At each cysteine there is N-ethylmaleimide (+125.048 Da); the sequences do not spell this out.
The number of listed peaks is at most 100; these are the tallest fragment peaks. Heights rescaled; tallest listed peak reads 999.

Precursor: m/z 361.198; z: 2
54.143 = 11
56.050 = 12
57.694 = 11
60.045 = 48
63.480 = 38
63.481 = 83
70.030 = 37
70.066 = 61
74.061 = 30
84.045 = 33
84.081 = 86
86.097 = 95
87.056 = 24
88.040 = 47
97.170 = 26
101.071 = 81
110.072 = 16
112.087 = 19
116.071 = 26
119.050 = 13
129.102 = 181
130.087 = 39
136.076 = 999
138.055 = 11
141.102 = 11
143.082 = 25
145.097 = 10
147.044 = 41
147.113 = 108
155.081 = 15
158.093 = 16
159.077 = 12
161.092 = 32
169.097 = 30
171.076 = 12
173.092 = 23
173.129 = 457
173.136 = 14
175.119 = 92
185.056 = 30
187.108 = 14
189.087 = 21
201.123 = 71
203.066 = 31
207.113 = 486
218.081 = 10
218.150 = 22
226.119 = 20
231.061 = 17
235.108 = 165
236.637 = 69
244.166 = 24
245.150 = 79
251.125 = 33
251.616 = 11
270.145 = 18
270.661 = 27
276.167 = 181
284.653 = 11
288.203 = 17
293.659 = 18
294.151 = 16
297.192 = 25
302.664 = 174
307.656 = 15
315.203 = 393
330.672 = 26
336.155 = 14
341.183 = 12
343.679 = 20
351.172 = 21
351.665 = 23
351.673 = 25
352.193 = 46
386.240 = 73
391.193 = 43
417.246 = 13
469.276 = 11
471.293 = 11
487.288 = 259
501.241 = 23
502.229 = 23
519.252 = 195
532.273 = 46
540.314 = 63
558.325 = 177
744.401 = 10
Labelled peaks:
- 70.066: imm P
- 74.061: imm T
- 84.081: imm K-NH3
- 129.102: y1-H2O
- 130.087: y1-NH3
- 136.076: imm Y
- 141.102: internal AP-CO
- 145.097: internal AT-CO
- 147.113: y1
- 155.081: internal AT-H2O
- 169.097: internal AP
- 173.092: internal AT
- 201.123: y2-NH3
- 207.113: a2
- 218.150: y2
- 235.108: b2
- 270.145: internal TAP
- 270.661: y6-H2O(2+)
- 297.192: y3-H2O
- 315.203: y3
- 336.155: b3
- 341.183: internal ATAP
- 352.193: prec-H2O(2+)
- 386.240: y4
- 469.276: y5-H2O
- 487.288: y5
- 540.314: y6-H2O
- 558.325: y6
Sequence: YATAPAK
Confidence in the match: 99%
Mods: none
Share of listed intensity explained: 57%
Bond coverage: 6 of 6
Taxon: Drosophila melanogaster
Measured neutral mass: 720.381 Da
Stretches of unproven order: none

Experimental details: The biological source of the sample is Drosophila melanogaster. Sample conditions: strain: S2R+; material: cells; genotype: control knockdown (lacZ dsRNA). Digestion of the proteins employed trypsin. Fragmentation was carried out by HCD, with Q Exactive Plus as the instrument.